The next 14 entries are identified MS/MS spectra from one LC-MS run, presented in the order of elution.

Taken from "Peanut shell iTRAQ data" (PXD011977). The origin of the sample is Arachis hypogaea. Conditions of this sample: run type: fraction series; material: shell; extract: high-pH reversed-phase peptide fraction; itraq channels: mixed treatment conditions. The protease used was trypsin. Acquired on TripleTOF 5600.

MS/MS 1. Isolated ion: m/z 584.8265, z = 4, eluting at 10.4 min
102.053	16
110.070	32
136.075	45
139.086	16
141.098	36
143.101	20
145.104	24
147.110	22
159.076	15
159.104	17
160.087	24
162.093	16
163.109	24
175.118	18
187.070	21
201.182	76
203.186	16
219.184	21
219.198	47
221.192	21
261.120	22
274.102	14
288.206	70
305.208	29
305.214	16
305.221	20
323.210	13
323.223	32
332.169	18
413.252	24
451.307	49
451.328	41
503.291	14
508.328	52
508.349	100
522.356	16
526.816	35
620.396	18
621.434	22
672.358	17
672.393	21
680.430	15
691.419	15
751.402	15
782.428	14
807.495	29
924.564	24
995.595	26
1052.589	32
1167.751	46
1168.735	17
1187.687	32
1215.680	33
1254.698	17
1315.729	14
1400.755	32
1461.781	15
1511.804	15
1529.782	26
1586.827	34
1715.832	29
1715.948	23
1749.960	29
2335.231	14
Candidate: (+304.21)-K(+304.21)EEC(+57.02)RAM(+15.99)GEAVK(+304.21) [strong, 90%]
Mods: an iTRAQ 8-plex tag on the N-terminus, an iTRAQ 8-plex tag on K1, carbamidomethylation on C4, oxidation on M7 and an iTRAQ 8-plex tag on K12
Mass error: +0.5 ppm
Intensity explained: 12%
Cleavages seen: 4 of 11
Explained peaks:
621.43 → y3
807.50 → y5
995.60 → b3
1529.78 → b7
1586.83 → b8
1715.83 → b9
1511.80 → b7-H2O
102.05 → immonium E
305.21 → intact tag

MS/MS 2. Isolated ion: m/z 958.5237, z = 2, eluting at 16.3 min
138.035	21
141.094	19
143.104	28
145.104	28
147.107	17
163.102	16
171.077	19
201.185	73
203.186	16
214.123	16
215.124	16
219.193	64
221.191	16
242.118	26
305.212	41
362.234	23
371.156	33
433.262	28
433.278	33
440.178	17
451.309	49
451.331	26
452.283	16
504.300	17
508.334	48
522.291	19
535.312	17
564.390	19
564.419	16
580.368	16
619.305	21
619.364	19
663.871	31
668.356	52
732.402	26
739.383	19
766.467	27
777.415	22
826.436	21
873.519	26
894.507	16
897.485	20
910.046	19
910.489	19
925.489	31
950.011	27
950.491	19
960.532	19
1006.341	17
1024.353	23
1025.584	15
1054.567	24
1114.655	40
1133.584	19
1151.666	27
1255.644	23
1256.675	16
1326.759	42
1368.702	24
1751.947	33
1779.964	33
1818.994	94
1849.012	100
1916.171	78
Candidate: (+304.21)-QADSALNEFQGK(+304.21) [strong, 90%]
Mods: an iTRAQ 8-plex tag on the N-terminus and an iTRAQ 8-plex tag on K12
Mass error: +3.5 ppm
Intensity explained: 12%
Cleavages seen: 6 of 11
Explained peaks:
451.33 → y1
508.33 → y2
433.28 → b1
504.30 → b2
777.42 → b5
1133.58 → b8
619.36 → y3-NH3
894.51 → y5-H2O
950.01 → precursor-NH3++

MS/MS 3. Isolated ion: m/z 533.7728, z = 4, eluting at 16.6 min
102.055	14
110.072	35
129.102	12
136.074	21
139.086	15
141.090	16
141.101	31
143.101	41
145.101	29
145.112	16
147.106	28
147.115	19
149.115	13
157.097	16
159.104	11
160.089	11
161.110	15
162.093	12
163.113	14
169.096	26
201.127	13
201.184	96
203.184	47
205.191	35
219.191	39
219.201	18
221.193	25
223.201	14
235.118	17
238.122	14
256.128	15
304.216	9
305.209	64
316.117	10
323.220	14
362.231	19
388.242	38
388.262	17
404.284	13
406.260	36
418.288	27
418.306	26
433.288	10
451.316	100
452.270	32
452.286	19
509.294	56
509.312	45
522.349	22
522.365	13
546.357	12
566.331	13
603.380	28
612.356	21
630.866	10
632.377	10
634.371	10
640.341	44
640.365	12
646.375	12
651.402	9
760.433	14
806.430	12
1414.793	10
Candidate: (+304.21)-FGMPSPASSADEEAK(+304.21) [strong, 90%]
Mods: an iTRAQ 8-plex tag on the N-terminus and an iTRAQ 8-plex tag on K15
Mass error: -4.5 ppm
Intensity explained: 24%
Cleavages seen: 6 of 14
Explained peaks:
451.32 → y1
522.35 → y2
651.40 → y3
452.29 → b1
509.29 → b2
640.34 → b3
634.37 → y3-NH3
806.43 → b5-H2O
612.36 → a3
102.06 → immonium E
305.21 → intact tag

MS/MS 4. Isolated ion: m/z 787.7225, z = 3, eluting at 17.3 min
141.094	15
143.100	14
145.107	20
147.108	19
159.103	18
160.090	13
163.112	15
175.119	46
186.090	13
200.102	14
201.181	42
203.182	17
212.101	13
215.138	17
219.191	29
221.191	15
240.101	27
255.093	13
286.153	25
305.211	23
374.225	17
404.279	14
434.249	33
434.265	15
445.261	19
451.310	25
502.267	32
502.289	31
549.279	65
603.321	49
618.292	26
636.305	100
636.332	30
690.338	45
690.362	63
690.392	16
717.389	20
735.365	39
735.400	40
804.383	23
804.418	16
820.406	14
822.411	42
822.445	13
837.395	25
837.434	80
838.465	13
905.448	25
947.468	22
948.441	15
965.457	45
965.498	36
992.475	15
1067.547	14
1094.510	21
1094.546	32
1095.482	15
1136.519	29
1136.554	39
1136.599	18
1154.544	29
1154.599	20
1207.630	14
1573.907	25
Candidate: (+304.21)-EDSVSTSGSLEQFSTGAAQR [very strong, 99%]
Mods: an iTRAQ 8-plex tag on the N-terminus
Mass error: +2.5 ppm
Intensity explained: 49%
Cleavages seen: 12 of 19
Explained peaks:
175.12 → y1
502.27 → y5
603.32 → y6
690.36 → y7
837.43 → y8
965.50 → y9
1094.51 → y10
1207.63 → y11
434.25 → b1
549.28 → b2
636.31 → b3
822.41 → b5
1154.54 → b9
286.15 → y2-NH3
820.41 → y8-NH3
947.47 → y9-H2O
948.44 → y9-NH3
618.29 → b3-H2O
804.42 → b5-H2O
905.45 → b6-H2O
992.48 → b7-H2O
1136.55 → b9-H2O
200.10 → AQ internal
305.21 → intact tag

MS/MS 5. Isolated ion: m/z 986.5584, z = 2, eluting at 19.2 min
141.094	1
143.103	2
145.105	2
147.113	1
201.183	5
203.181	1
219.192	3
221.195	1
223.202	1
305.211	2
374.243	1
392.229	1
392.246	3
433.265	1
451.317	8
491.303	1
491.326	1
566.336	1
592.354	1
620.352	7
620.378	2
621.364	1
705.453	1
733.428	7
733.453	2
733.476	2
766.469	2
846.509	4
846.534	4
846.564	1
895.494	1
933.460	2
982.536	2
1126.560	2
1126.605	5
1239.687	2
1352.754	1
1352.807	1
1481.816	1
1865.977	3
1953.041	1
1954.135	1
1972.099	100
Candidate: (+304.21)-SVELIGSSESIDK(+304.21) [very strong, 99%]
Mods: an iTRAQ 8-plex tag on the N-terminus and an iTRAQ 8-plex tag on K13
Mass error: +1.9 ppm
Intensity explained: 76%
Cleavages seen: 10 of 12
Explained peaks:
451.32 → y1
566.34 → y2
766.47 → y4
895.49 → y5
982.54 → y6
1126.61 → y8
1239.69 → y9
1352.75 → y10
1481.82 → y11
392.25 → b1
491.30 → b2
620.35 → b3
733.43 → b4
846.53 → b5
592.35 → a3
1972.10 → precursor
305.21 → intact tag

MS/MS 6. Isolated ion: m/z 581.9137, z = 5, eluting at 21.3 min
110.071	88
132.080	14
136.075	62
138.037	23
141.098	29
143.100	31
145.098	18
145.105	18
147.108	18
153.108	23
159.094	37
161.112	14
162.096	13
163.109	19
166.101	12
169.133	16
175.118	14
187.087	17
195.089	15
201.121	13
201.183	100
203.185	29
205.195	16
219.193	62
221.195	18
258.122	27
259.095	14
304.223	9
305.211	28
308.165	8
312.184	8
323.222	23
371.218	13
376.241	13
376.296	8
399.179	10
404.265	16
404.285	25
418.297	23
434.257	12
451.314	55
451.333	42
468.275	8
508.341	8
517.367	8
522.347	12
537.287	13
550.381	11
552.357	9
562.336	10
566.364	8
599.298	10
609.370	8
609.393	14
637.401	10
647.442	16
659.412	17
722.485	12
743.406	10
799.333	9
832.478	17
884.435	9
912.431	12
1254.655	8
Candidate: (+304.21)-VIAEDLHGDLDDDIGHQVHAK(+304.21) [strong, 90%]
Mods: an iTRAQ 8-plex tag on the N-terminus and an iTRAQ 8-plex tag on K21
Mass error: +4.5 ppm
Intensity explained: 20%
Cleavages seen: 7 of 20
Explained peaks:
451.31 → y1
522.35 → y2
659.41 → y3
404.29 → b1
517.37 → b2
832.48 → b5
1254.66 → b9
110.07 → immonium H
305.21 → intact tag

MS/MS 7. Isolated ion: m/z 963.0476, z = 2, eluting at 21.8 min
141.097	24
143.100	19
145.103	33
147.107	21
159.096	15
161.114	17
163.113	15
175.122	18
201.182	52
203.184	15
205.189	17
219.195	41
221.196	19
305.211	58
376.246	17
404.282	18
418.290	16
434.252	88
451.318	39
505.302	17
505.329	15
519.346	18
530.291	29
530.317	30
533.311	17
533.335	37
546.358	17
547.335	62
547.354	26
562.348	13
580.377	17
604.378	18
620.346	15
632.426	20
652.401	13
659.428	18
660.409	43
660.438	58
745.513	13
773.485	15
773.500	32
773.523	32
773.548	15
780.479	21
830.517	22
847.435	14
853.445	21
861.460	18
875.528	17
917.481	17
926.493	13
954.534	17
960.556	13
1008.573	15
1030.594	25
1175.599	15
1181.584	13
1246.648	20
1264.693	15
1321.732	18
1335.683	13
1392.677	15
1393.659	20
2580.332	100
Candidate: (+304.21)-AEVGNAAIDSLEK(+304.21) [strong, 90%]
Mods: an iTRAQ 8-plex tag on the N-terminus and an iTRAQ 8-plex tag on K13
Mass error: +4.1 ppm
Intensity explained: 17%
Cleavages seen: 8 of 12
Explained peaks:
451.32 → y1
780.48 → y4
1008.57 → y6
1264.69 → y9
1321.73 → y10
376.25 → b1
505.30 → b2
917.48 → b7
1030.59 → b8
562.35 → y2-H2O
954.53 → precursor-NH3++
305.21 → intact tag

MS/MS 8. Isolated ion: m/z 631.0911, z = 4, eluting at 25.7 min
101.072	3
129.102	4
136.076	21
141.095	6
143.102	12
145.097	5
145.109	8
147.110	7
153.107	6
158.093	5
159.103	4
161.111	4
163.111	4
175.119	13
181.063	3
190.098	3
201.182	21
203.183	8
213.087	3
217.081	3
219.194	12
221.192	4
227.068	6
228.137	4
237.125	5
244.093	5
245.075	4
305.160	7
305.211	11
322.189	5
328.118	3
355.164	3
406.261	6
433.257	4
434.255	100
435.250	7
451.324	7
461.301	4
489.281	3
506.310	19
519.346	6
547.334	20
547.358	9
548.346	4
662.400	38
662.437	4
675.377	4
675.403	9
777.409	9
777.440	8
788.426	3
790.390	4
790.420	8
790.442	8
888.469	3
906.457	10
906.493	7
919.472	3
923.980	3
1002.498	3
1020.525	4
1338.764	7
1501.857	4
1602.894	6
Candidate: (+304.21)-EIQDETYK(+304.21)EDGVALFR [very strong, 99%]
Mods: an iTRAQ 8-plex tag on the N-terminus and an iTRAQ 8-plex tag on K8
Mass error: +1.2 ppm
Intensity explained: 63%
Cleavages seen: 13 of 15
Explained peaks:
175.12 → y1
322.19 → y2
506.31 → y4
662.40 → y6
777.44 → y7
906.46 → y8
1338.76 → y9
1501.86 → y10
1602.89 → y11
923.98 → y13++
434.26 → b1
547.33 → b2
675.40 → b3
790.42 → b4
919.47 → b5
1020.53 → b6
158.09 → y1-NH3
305.16 → y2-NH3
489.28 → y4-NH3
888.47 → y8-H2O
1002.50 → b6-H2O
406.26 → a1
519.35 → a2
217.08 → DE-CO internal
227.07 → DE-H2O internal
244.09 → QD internal
245.08 → DE internal
101.07 → immonium Q
136.08 → immonium Y
305.21 → intact tag

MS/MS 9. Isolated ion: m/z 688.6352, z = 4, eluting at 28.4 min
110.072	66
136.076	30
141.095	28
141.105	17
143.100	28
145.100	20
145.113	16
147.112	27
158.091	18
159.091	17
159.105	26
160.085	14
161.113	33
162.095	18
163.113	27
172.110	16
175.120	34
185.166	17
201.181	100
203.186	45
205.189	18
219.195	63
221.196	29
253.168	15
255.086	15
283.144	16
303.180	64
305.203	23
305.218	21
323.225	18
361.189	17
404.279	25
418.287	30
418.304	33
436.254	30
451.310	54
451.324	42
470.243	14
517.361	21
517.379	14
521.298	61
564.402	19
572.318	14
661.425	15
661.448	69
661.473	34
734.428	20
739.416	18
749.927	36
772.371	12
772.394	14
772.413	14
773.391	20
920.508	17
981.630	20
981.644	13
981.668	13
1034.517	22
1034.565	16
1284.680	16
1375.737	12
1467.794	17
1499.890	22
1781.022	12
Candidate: (+304.21)-LVSGGSDNHLVLVDLRPSGIDGAR [strong, 90%]
Mods: an iTRAQ 8-plex tag on the N-terminus
Mass error: +4.9 ppm
Intensity explained: 25%
Cleavages seen: 10 of 23
Explained peaks:
175.12 → y1
303.18 → y3
772.39 → y8
521.30 → y10++
734.43 → y14++
418.30 → b1
517.36 → b2
661.43 → b4
920.51 → b7
1034.57 → b8
1284.68 → b10
158.09 → y1-NH3
110.07 → immonium H
305.22 → intact tag

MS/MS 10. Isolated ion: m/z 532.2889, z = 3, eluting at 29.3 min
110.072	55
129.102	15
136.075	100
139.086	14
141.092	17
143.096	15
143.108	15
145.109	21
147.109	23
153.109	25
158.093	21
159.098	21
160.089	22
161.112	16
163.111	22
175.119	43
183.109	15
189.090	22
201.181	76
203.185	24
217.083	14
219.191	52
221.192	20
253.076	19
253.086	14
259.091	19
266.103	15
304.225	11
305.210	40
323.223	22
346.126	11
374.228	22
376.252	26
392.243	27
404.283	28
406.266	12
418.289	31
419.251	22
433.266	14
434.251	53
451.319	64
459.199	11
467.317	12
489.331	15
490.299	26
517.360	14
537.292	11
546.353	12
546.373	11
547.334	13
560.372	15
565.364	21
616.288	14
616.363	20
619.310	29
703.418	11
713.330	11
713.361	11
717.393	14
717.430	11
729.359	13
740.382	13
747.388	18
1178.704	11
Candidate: (+304.21)-ELSTLQSELDR [strong, 90%]
Mods: an iTRAQ 8-plex tag on the N-terminus
Mass error: -4.3 ppm
Intensity explained: 17%
Cleavages seen: 4 of 10
Explained peaks:
175.12 → y1
619.31 → y5
434.25 → b1
547.33 → b2
158.09 → y1-NH3
729.36 → y6-H2O
616.36 → b3-H2O
406.27 → a1
305.21 → intact tag

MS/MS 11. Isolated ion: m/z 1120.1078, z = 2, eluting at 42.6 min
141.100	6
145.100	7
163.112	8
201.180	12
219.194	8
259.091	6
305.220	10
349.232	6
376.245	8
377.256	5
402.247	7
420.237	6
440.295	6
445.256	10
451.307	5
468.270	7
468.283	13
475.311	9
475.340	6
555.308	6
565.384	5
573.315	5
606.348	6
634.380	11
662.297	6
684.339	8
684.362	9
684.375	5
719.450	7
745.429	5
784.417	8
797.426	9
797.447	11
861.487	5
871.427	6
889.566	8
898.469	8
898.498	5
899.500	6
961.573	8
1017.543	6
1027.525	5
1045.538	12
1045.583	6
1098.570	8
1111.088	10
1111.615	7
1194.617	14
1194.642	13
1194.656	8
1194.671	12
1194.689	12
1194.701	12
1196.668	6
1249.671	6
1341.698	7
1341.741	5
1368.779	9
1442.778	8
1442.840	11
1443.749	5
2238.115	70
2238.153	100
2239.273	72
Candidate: (+304.21)-YSEITFPILSPNPATER [strong, 90%]
Mods: an iTRAQ 8-plex tag on the N-terminus
Mass error: +7.7 ppm
Intensity explained: 15%
Cleavages seen: 7 of 16
Explained peaks:
871.43 → y8
1194.64 → y11
1341.70 → y12
1442.78 → y13
468.27 → b1
555.31 → b2
684.36 → b3
797.43 → b4
898.47 → b5
1045.54 → b6
1368.78 → b9
1027.53 → b6-H2O
1111.09 → precursor-H2O++

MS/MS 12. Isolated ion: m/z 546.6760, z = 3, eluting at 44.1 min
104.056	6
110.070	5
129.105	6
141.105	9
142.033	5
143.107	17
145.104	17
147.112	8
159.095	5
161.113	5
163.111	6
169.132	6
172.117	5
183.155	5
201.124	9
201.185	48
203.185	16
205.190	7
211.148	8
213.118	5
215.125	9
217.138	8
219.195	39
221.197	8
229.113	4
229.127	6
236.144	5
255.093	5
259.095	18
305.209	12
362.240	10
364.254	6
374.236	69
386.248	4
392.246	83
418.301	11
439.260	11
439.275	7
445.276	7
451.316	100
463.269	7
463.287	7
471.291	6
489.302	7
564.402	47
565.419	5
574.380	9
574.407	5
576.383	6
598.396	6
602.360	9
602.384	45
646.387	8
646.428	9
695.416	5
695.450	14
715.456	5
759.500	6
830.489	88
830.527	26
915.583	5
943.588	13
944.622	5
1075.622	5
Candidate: (+304.21)-SPLLDLMIK(+304.21) [very strong, 99%]
Mods: an iTRAQ 8-plex tag on the N-terminus and an iTRAQ 8-plex tag on K9
Mass error: +0.9 ppm
Intensity explained: 46%
Cleavages seen: 8 of 8
Explained peaks:
451.32 → y1
564.40 → y2
695.45 → y3
392.25 → b1
489.30 → b2
602.38 → b3
715.46 → b4
830.49 → b5
943.59 → b6
471.29 → b2-H2O
364.25 → a1
574.38 → a3
915.58 → a6
439.26 → PLLD internal
104.06 → immonium M

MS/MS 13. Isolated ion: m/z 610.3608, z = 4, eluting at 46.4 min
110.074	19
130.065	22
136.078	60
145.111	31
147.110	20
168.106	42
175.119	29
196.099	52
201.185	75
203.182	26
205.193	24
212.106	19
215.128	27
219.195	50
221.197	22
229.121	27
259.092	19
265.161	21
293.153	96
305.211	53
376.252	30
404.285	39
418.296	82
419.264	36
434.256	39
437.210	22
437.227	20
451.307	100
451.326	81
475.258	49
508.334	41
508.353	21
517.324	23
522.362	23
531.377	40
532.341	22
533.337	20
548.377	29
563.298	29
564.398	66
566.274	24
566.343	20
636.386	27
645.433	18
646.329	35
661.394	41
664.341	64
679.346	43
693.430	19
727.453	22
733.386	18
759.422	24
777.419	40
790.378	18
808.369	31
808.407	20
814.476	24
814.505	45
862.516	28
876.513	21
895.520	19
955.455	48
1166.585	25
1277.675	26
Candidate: (+304.21)-IIYSGGIDLDILPQGAGK(+304.21) [strong, 90%]
Mods: an iTRAQ 8-plex tag on the N-terminus and an iTRAQ 8-plex tag on K18
Mass error: +4.1 ppm
Intensity explained: 18%
Cleavages seen: 6 of 17
Explained peaks:
451.33 → y1
508.33 → y2
636.39 → y4
418.30 → b1
531.38 → b2
895.52 → b6
136.08 → immonium Y
305.21 → intact tag

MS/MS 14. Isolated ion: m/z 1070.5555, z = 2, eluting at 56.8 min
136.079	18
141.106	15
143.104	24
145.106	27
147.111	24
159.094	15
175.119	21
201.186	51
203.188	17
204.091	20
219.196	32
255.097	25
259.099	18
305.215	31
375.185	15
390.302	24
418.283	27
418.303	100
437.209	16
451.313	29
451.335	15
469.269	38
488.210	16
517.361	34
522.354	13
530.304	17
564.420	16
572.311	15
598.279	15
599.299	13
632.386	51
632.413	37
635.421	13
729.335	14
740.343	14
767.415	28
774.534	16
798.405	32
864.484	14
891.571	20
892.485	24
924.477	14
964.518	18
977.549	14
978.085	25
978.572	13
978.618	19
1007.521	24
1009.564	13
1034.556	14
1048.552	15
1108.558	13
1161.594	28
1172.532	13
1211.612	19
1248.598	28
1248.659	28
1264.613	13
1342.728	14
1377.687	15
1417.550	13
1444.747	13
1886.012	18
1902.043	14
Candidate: (+304.21)-LVDMESSYLTVEFFR [very strong, 99%]
Mods: an iTRAQ 8-plex tag on the N-terminus
Mass error: +4.6 ppm
Intensity explained: 28%
Cleavages seen: 8 of 14
Explained peaks:
175.12 → y1
798.41 → y6
1161.59 → y9
1377.69 → y11
418.30 → b1
517.36 → b2
632.39 → b3
892.49 → b5
1211.61 → b8-H2O
390.30 → a1
864.48 → a5
305.22 → intact tag